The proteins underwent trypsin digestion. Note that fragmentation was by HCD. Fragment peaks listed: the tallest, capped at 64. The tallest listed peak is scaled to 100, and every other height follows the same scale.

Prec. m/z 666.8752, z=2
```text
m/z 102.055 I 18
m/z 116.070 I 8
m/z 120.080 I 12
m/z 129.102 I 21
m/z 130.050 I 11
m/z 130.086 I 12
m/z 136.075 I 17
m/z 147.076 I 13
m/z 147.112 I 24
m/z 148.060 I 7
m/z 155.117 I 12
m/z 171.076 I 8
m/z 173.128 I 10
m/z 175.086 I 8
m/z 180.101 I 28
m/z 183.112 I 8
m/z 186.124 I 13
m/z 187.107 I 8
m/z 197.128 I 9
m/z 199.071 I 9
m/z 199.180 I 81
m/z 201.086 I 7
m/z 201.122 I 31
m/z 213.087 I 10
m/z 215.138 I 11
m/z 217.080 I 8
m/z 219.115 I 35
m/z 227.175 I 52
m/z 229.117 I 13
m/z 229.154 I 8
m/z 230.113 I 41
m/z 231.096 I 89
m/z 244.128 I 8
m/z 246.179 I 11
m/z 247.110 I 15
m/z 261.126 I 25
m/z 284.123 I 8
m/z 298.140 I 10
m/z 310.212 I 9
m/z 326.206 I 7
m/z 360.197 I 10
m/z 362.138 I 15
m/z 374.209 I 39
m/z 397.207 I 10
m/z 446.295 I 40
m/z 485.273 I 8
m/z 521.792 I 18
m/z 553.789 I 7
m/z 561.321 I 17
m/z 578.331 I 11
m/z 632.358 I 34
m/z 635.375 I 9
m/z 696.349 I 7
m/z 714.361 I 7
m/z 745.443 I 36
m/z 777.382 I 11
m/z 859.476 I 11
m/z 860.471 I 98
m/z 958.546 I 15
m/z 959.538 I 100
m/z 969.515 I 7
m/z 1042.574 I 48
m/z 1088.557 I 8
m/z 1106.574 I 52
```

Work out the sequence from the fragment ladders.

The neutral mass is 1331.736 Da for the 2+ precursor at m/z 666.8752.

From a start of water plus a proton (19.018), the y ions read from the C-terminal end:
y1 147.112: +128.094 = K
y2 246.179: +99.067 = V
y4 446.295: +200.116 = a gap (could be L/I + S, or T + V, in either order)
y5 561.321: +115.026 = tentatively D
y6 632.358: +71.037 = A
y7 745.443: +113.085 = L/I
y8 860.471: +115.028 = D
y9 959.538: +99.067 = V
y10 1106.574: +147.036 = M(+15.99)
What is left from the last y ion to MH+: 226.17 = tentatively L/I + L/I

Series: b; read from: N-terminus; start: a proton (1.007):
b2 227.175: +226.168 = tentatively L/I + L/I
b3 374.209: +147.034 = M(+15.99)

Sequence with mass gaps: <226.168>M[Oxidation]VDLA<115.026><200.116>VK. L = Leu or Ile.

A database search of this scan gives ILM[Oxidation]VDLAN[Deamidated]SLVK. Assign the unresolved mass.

The gap of 226.168 is IL, calculated 226.168.
The gap of 115.026 is N[Deamidated], calculated 115.027.
The gap of 200.116 is SL, calculated 200.116.
Total: 1331.737 Da calculated, 1331.736 Da from the precursor.

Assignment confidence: 99%
Interpreted peaks:
ion	m/z
y_1 +K	147.112
y_2 +V	246.179
y_4 +SL	446.295
y_5 +N[Deamidated]	561.321
y_6 +A	632.358
y_7 +L	745.443
y_8 +D	860.471
y_9 +V	959.538
y_10 +M[Oxidation]	1106.574
y_10^2+	553.789
b_2 +IL	227.175
b_3 +M[Oxidation]	374.209
y_1-H2O	129.102
y_1-NH3	130.086
y_2-NH3	229.154
y_10-CH4SO	1042.574
y_10-H2O	1088.557
y_10-CH4SO^2+	521.792
b_3-CH4SO	310.212
a_2	199.180
SL-CO internal	173.128
SL-H2O internal	183.112
SL internal	201.122
M[Oxidation]V-CO internal	219.115
DL internal	229.117
M[Oxidation]V internal	247.110
LM[Oxidation] internal	261.126
LM[Oxidation]V internal	360.197
M[Oxidation]VD internal	362.138